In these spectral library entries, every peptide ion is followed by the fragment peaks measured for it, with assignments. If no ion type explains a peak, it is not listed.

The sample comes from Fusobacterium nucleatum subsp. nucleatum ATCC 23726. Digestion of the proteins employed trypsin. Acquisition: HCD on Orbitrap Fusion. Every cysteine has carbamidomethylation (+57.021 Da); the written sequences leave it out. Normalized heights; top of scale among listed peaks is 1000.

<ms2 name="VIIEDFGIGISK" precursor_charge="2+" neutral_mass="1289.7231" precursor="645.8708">
<mz_array>120.0805 129.1019 130.0858 147.1126 171.1131 185.1651 199.1811 201.1241 213.1601 215.1398 216.1365 227.1769 234.1460 243.1352 326.2425 347.2282 358.1649 404.2537 517.3427 574.3590 721.4299 836.4592 947.4941 965.5034 1078.5880</mz_array>
<intensity_array>130 153 48 89 41 1000 105 43 515 131 50 55 161 88 34 41 108 324 46 170 206 244 59 317 357</intensity_array>
<ann>"imm. F" "y1-H2O+" "y1-NH3+" "y1+" "GI internal" "a2+" "II-CO internal" "IS internal" "b2+" "IE-CO internal" "y2-H2O+" "II internal" "y2+" "IE internal" "b3+" "y3+" "IED internal" "y4+" "y5+" "y6+" "y7+" "y8+" "y9-H2O+" "y9+" "y10+"</ann>
</ms2>
P(correct): 99%